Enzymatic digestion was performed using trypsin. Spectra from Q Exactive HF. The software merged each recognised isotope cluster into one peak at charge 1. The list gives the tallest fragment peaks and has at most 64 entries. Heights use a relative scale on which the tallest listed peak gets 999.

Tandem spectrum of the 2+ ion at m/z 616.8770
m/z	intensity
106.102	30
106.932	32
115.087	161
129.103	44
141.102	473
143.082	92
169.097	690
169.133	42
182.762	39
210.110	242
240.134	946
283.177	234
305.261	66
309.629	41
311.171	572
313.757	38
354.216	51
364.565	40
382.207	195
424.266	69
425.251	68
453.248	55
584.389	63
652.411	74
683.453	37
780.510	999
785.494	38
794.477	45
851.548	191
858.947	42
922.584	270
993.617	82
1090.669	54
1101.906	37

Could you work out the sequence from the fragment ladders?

Neutral mass 1231.739 Da (precursor m/z 616.8770, 2+).

y ladder, starting at 19.018 for water plus a proton, read from the C-terminus:
y(n) 584.389: +565.371 = residues not identified by this step
y(n) 683.453: +99.064 = V
y(n) 780.510: +97.057 = P
y(n) 851.548: +71.038 = A
y(n) 922.584: +71.036 = A
y(n) 993.617: +71.033 = A
y(n) 1090.669: +97.052 = P
From the last y ion to the whole peptide (MH+): 142.08 = a gap consistent with A + A

Take a proton (1.007) as the start and read the b series from the N-terminus:
b2 143.082: +142.075 = a gap consistent with A + A
b3 240.134: +97.052 = P
b4 311.171: +71.037 = A
b5 382.207: +71.036 = A
b6 453.248: +71.041 = A

Partial sequence: [142.075]PAAAPV[565.371].

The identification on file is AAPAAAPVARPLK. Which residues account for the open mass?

142.075: AA, 142.074 by calculation
565.371: ARPLK, 565.370 by calculation
The peptide's calculated mass is 1231.740 Da.

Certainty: 99%
Fragment annotation: 584.39 -> y5, 683.45 -> y6, 780.51 -> y7, 851.55 -> y8, 922.58 -> y9, 993.62 -> y10, 1090.67 -> y11, 143.08 -> b2, 240.13 -> b3, 311.17 -> b4, 382.21 -> b5, 453.25 -> b6, 129.10 -> y1-H2O, 115.09 -> a2, 283.18 -> a4, 354.22 -> a5, 425.25 -> a6, 141.10 -> internal AP-CO, 169.10 -> internal AP, 424.27 -> internal PVAR